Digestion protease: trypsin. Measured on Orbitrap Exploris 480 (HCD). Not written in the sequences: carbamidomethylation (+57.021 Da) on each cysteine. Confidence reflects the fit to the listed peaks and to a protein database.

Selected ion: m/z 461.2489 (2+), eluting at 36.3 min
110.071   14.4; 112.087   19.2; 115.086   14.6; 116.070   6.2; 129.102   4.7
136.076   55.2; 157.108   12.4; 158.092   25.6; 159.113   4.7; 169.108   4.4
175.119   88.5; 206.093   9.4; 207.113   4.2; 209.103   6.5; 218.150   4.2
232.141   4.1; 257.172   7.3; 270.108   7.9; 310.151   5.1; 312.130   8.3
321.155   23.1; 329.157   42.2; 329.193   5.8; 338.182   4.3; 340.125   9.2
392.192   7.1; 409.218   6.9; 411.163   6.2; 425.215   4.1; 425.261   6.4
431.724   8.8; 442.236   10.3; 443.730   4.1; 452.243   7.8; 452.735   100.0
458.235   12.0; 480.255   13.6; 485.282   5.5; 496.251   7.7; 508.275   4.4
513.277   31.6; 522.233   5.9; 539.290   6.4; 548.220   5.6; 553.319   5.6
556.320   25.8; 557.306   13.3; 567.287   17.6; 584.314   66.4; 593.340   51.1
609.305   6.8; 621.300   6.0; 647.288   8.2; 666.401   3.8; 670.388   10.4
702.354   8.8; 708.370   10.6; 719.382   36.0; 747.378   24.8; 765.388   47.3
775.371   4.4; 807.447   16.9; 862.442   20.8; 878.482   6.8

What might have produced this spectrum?
RGDLAAYR
P(correct): 99%

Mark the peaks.
175.12: y1; 338.18: y2; 409.22: y3; 480.26: y4; 593.34: y5; 708.37: y6; 765.39: y7; 329.16: b3; 442.24: b4; 513.28: b5; 584.31: b6; 747.38: b7; 157.11: y1-H2O; 158.09: y1-NH3; 321.16: y2-NH3; 392.19: y3-NH3; 312.13: b3-NH3; 425.22: b4-NH3; 496.25: b5-NH3; 567.29: b6-NH3; 485.28: a5; 556.32: a6; 719.38: a7; 452.24: precursor-H2O++; 452.74: precursor-NH3++; 112.09: R-NH3 immonium; 136.08: Y immonium

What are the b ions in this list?
b3, b4, b5, b6 and b7.

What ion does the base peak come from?
The peak at m/z 452.735 belongs to precursor-NH3++, i.e. the whole peptide after loss of ammonia.